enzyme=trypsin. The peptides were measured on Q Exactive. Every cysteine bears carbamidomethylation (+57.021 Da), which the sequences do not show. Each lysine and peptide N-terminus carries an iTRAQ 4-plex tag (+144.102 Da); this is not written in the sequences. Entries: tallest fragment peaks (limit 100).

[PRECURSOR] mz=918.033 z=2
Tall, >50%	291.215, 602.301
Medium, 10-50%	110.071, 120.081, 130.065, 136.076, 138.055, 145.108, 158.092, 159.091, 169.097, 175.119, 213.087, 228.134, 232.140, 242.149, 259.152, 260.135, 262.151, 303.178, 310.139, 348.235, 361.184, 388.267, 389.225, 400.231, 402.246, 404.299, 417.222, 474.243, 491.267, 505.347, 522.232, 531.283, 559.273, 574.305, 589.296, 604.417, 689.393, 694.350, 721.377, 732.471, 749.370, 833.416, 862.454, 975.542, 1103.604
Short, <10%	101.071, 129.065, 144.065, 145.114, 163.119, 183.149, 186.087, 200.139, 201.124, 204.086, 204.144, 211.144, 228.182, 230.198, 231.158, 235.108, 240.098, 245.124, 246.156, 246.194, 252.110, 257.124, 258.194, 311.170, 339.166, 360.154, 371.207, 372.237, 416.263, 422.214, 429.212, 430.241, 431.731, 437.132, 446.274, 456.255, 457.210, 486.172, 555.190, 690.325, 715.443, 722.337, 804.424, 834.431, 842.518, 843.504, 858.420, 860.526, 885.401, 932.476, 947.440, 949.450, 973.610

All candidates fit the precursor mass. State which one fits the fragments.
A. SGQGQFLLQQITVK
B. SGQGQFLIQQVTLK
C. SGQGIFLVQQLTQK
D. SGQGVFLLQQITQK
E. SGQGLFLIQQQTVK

Choice B (SGQGQFLIQQVTLK). Series b and y, matched ions: 13 for A, 15 for B, 4 for C, 4 for D and 4 for E.

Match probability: 99%
Fragment ions:
y1+: 291.215
b5+: 602.301
b6+: 749.370
whole tag: 145.108
b7+: 862.454
y2+: 404.299
y3+: 505.347
b3+: 417.222
imm. F: 120.081
a6+: 721.377
b1+: 232.140
b8+: 975.542
a3+: 389.225
a5+: 574.305
y4+: 604.417
b4+: 474.243
y5+: 732.471
b9+: 1103.604
a1+: 204.144
y6-NH3+: 843.504
y6+: 860.526
imm. Q: 101.071
y6-H2O+: 842.518
y7+: 973.610
y5-NH3+: 715.443